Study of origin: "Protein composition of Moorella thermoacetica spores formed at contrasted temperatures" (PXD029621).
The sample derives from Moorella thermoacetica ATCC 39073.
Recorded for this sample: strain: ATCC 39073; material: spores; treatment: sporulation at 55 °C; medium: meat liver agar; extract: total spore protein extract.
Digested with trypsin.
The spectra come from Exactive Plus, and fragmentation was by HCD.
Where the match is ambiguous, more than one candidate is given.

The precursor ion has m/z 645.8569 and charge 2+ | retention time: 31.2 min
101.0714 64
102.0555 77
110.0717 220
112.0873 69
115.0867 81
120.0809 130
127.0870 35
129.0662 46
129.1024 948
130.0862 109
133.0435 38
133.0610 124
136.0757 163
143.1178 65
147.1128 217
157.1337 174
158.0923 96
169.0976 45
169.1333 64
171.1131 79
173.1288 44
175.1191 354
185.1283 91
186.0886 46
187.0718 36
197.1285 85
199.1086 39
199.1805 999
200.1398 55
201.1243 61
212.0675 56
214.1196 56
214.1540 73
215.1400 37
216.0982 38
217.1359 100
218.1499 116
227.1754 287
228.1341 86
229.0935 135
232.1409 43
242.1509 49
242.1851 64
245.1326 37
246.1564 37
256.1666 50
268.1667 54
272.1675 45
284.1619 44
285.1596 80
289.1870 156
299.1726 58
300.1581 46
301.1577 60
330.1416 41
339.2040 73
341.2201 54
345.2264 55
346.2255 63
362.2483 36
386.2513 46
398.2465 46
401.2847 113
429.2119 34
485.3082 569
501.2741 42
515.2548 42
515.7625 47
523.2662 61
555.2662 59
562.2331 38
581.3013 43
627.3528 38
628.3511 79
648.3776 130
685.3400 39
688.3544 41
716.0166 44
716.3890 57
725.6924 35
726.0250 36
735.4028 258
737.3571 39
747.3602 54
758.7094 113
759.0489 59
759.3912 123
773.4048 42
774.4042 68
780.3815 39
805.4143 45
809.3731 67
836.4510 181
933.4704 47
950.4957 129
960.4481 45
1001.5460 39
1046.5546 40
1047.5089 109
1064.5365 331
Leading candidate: IINNTSYPVAAK
How sure: 99%
PTMs: none | Molecular formula: C58H95N15O18 | Theoretical neutral mass: 1289.6980 Da | Precursor error: +1.0 ppm | Bond coverage: 9 of 11 | From protein: Transcriptional regulator, LacI family (Moth_0629, Q2RKT1) | Position in protein: 23-34 | Taxon: Moorella thermoacetica
Annotated peaks: 129.1024 = y1-H2O; 130.0862 = y1-NH3; 136.0757 = imm(Y); 147.1128 = y1; 199.1805 = a2; 200.1398 = y2-H2O; 201.1243 = y2-NH3; 218.1499 = y2; 227.1754 = b2; 242.1509 = int(VAA); 268.1667 = int(PVA); 289.1870 = y3; 330.1416 = int(NNT); 339.2040 = int(PVAA); 341.2201 = b3; 485.3082 = y5; 648.3776 = y6; 735.4028 = y7; 836.4510 = y8; 933.4704 = y9-NH3; 950.4957 = y9; 1047.5089 = y10-NH3; 1064.5365 = y10